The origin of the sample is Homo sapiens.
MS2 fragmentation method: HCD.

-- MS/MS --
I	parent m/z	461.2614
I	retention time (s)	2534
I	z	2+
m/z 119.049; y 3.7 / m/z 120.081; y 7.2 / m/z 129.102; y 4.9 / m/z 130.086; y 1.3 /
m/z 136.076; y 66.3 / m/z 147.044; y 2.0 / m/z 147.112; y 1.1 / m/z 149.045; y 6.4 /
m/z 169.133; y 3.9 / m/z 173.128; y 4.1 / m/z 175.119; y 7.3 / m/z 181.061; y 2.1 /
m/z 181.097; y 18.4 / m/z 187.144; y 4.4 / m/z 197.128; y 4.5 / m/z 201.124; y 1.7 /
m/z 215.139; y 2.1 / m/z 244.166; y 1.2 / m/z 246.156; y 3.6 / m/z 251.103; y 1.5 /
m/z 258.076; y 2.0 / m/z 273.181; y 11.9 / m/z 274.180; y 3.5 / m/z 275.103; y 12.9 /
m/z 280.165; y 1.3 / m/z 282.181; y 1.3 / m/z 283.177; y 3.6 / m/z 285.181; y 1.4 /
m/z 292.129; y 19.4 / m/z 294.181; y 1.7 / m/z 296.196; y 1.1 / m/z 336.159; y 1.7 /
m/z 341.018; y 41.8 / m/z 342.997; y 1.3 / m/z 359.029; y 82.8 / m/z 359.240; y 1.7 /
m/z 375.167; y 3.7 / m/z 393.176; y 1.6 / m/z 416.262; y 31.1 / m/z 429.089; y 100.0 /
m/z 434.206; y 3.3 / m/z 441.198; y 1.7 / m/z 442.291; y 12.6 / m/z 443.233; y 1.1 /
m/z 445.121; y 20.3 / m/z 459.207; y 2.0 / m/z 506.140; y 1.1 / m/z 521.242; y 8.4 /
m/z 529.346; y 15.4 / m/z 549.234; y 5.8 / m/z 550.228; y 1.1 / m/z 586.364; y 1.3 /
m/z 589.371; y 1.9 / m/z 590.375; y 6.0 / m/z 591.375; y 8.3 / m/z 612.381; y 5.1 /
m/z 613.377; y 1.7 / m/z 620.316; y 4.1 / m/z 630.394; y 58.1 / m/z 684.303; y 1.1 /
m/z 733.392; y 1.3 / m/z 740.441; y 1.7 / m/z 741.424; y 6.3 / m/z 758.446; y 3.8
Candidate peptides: {"YQTLGLAR": "confident, 99%"}
PTMs: none | Mass error: +0.3 ppm | Intensity explained: 37% | Backbone bonds with an ion: 7 of 7 | Residues the ladder does not order: none
Assignments: imm Y 136.076, y6 630.394, y4 416.262, b2 292.129, y5 529.346, b2-NH3 275.103, y1 175.119, y7-NH3 741.424, y6-H2O 612.381, y7 758.446, b3-H2O 375.167, y2 246.156, y3 359.240, y7-H2O 740.441, b3 393.176